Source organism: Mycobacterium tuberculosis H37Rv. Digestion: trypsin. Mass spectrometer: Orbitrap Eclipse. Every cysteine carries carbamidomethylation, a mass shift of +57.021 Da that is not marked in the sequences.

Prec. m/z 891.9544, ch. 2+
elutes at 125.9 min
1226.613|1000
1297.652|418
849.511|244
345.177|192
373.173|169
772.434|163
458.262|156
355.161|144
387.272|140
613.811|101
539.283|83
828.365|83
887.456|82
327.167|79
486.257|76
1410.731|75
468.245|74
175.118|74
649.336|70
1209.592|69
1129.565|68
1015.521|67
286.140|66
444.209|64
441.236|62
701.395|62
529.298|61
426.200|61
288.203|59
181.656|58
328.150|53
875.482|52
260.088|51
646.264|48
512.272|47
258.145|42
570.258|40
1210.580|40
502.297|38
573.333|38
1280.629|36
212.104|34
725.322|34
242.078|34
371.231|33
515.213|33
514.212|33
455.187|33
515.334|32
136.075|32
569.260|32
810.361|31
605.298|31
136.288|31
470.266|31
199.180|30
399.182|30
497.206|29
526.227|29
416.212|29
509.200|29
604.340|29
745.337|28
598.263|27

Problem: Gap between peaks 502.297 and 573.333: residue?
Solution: That is a gap of 71.036, so it matches alanine (A) (residue mass 71.037).

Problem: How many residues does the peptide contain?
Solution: 17 amino acid residues.

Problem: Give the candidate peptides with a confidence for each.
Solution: SN(+0.98)GLIAPNQDAQADVLR (prob. 0.98)

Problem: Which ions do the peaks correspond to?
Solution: 175.118: y(1) +R | 288.203: y(2) +L | 387.272: y(3) +V | 502.297: y(4) +D | 573.333: y(5) +A | 701.395: y(6) +Q | 772.434: y(7) +A | 887.456: y(8) +D | 1015.521: y(9) +Q | 1129.565: y(10) +N | 1226.613: y(11) +P | 613.811: y(11)++ | 1297.652: y(12) +A | 649.336: y(12)++ | 1410.731: y(13) +I | 260.088: b(3) +SN(+0.98)G | 373.173: b(4) +L | 486.257: b(5) +I | 1210.580: b(12) | 1209.592: y(11)-NH3 | 605.298: y(11)-NH3++ | 1280.629: y(12)-NH3 | 242.078: b(3)-H2O | 355.161: b(4)-H2O | 468.245: b(5)-H2O | 539.283: b(6)-H2O | 345.177: a(4) | 458.262: a(5) | 212.104: int PN | 286.140: int N(+0.98)GL | 455.187: int PNQD | 526.227: int PNQDA

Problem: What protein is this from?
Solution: Polyketide synthase Pks13 (pks13, I6X8D2), residues 388 to 404.

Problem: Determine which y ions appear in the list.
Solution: y1, y2, y3, y4, y5, y6, y7, y8, y9, y10, y11, y12 and y13.

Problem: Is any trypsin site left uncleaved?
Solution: The peptide contains none.

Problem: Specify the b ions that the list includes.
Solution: b3, b4, b5 and b12.